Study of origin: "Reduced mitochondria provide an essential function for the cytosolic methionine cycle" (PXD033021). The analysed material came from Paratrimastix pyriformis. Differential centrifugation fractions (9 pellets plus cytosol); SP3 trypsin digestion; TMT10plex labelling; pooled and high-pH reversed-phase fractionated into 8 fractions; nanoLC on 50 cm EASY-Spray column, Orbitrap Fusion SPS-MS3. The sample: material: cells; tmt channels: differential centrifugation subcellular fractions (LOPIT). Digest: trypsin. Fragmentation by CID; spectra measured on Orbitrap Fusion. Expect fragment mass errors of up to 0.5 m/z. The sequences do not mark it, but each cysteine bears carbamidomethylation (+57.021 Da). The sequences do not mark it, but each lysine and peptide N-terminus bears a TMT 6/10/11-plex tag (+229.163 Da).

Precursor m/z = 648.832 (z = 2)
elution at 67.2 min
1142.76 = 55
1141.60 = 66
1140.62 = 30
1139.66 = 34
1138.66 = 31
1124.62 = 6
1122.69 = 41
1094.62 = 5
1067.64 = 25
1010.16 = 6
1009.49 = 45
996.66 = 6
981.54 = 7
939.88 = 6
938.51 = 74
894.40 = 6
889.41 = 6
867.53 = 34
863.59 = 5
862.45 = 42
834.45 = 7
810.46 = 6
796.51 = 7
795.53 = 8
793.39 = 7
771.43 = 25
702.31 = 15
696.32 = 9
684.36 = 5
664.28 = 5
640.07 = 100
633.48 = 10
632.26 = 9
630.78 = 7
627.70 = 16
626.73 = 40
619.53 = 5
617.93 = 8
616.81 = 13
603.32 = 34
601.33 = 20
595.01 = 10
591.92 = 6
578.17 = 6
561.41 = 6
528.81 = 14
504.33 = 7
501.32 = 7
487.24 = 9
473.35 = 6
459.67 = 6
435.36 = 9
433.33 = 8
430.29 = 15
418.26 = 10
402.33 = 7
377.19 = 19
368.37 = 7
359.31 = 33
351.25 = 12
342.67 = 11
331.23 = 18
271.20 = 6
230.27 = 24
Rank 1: EAGNTCFLR, probability 0.99
Modifications: only the fixed ones | Molecular formula: C52[13C]4H90N15[15N]O17S | Theoretical neutral mass: 1295.6495 Da | Intensity explained: 46% | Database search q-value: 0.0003 | Protein: peptidylprolyl isomerase (PAPYR_11920, A0ABQ8U2W1) | Location: 229-237 | Residues the ladder does not order: none
Fragment matches:
mz,ion
271.20,y2-NH3
331.23,a1
359.31,b1
402.33,a2
418.26,y3-NH3
430.29,b2
435.36,y3
487.24,b3
601.33,b4
640.07,p-H2O²⁺
684.36,b5-H2O
696.32,y5
702.31,b5
793.39,y6-NH3
810.46,y6
834.45,a6
862.45,b6
863.59,b6 iso1
867.53,y7
938.51,y8
981.54,a7
1009.49,b7
1094.62,a8
1122.69,b8